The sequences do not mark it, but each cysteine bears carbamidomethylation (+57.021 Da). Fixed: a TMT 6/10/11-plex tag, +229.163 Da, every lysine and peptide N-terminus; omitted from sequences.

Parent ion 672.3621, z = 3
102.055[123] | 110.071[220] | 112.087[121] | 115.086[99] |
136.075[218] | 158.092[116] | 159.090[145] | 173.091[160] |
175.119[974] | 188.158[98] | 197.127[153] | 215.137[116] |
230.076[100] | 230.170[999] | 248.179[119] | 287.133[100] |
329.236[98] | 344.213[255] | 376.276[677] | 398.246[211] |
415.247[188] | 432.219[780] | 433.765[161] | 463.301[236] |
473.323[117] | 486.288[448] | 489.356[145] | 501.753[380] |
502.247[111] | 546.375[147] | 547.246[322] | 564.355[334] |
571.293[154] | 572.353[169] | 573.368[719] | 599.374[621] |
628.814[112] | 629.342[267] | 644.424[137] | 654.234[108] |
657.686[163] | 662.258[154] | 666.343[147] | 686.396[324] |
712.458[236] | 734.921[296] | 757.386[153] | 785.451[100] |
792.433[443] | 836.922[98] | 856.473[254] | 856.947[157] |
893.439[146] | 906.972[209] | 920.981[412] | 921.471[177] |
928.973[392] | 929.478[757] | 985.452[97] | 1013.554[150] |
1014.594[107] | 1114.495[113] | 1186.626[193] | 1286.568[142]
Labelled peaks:
ion	m/z
y1 +R	175.119
y4 +GAE	432.219
y5 +D	547.246
y9++	501.753
b1 +N	344.213
b2 +A	415.247
b3 +A	486.288
b4 +L	599.374
b5 +L	712.458
b12++	734.921
b13++ +D	792.433
b15++ +GA	856.473
b16++ +E	920.981
y1-NH3	158.092
y2-NH3	287.133
immonium E	102.055
immonium R-NH3	112.087
cleaved tag	230.170
Possible sequences:
  NAALLTAEALRDDGAER: 99%
Calculated mass: 2014.0646 Da | Explained intensity: 44% | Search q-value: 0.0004 | Observed mass: 2014.064 Da | Residues whose order the peaks leave open: T6-E8, A9-D12, G14-A15

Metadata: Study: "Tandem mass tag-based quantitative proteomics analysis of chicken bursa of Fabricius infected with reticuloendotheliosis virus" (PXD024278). The sample was obtained from Gallus gallus. Protease used: trypsin. Instrument: Q Exactive Plus; fragmentation: HCD.